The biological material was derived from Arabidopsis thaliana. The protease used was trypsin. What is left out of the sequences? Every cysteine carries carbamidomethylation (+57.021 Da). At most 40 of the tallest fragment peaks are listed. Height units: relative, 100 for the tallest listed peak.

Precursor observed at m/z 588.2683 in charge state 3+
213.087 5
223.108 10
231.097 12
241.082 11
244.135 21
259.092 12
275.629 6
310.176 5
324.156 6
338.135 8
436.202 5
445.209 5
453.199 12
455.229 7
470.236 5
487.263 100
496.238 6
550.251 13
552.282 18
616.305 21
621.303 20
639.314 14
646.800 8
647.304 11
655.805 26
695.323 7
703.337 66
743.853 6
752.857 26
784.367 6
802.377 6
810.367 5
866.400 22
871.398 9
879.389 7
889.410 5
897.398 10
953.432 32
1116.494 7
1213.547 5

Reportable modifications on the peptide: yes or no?
No, none.

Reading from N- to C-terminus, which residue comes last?
Arginine [R].

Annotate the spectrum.
  487.263 y4
  244.135 y4++
  616.305 y5
  703.337 y6
  866.400 y7
  953.432 y8
  1116.494 y9
  1213.547 y10
  655.805 y11++
  752.857 y13++
  259.092 b2
  453.199 b4
  550.251 b5
  647.304 b6
  810.367 b7
  897.398 b8
  470.236 y4-NH3
  646.800 y11-H2O++
  695.323 y12-H2O++
  743.853 y13-H2O++
  241.082 b2-H2O
  338.135 b3-H2O
  879.389 b8-H2O
  231.097 a2
  324.156 EPP internal
  445.209 PPYS internal
  455.229 PPPY internal
  552.282 PPPPY internal
  639.314 PPPPYS internal

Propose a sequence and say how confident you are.
1. EEPPPPYSYSEPQSR | 99%

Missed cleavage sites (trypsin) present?
It has none.

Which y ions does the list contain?
y4, y5, y6, y7, y8, y9, y10, y11 and y13.

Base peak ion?
m/z 487.263: y4, the last 4 residues (PQSR), charge 1+.

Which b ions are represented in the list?
b2, b4, b5, b6, b7 and b8.